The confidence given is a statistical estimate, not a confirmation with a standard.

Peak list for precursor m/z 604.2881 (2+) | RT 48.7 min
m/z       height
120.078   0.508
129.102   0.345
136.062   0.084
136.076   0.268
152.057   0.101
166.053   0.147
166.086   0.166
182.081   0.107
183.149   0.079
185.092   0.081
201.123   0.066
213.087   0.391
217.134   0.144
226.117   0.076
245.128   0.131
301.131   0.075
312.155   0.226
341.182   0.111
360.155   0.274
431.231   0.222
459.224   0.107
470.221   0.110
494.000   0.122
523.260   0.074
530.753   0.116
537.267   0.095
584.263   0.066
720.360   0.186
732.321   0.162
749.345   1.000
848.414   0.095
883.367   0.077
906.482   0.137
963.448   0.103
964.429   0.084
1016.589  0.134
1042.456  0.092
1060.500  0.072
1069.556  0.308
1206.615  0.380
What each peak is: 166.086 (y1) | 217.134 (a2) | 245.128 (b2) | 312.155 (internal PDV) | 341.182 (internal PDK) | 360.155 (b3) | 431.231 (a4) | 459.224 (b4) | 470.221 (internal PDKE) | 530.753 (y9²⁺) | 537.267 (y4) | 584.263 (internal PDKEN) | 732.321 (y6-NH3) | 749.345 (y6) | 848.414 (y7) | 963.448 (y8) | 1060.500 (y9)
Sequences that fit:
1) FPDVPDKENF [99%]
Modifications: none
Chemical formula: C56H78N12O18
Theoretical neutral mass: 1206.5557 Da
Precursor mass error: +4.9 ppm
Explained intensity: 45%
Bond coverage: 6 of 9
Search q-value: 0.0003
Protein's organism: Homo sapiens
Neutral mass: 1206.562 Da
Order taken from the database: P5-D6, K7-N9

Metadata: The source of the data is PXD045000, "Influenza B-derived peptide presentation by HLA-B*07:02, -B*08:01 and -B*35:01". The sample derives from Homo sapiens. Recorded for this sample: strain: C1R.B*35:01; material: B-lymphoblastoid cells; genotype: transfected with HLA-B*35:01; treatment: uninfected; extract: HLA class I peptides immunopurified with W6/32 antibody; fraction: pool 8. Which protease was used? None; the peptides were measured undigested. The experiment used Q Exactive as its mass spectrometer.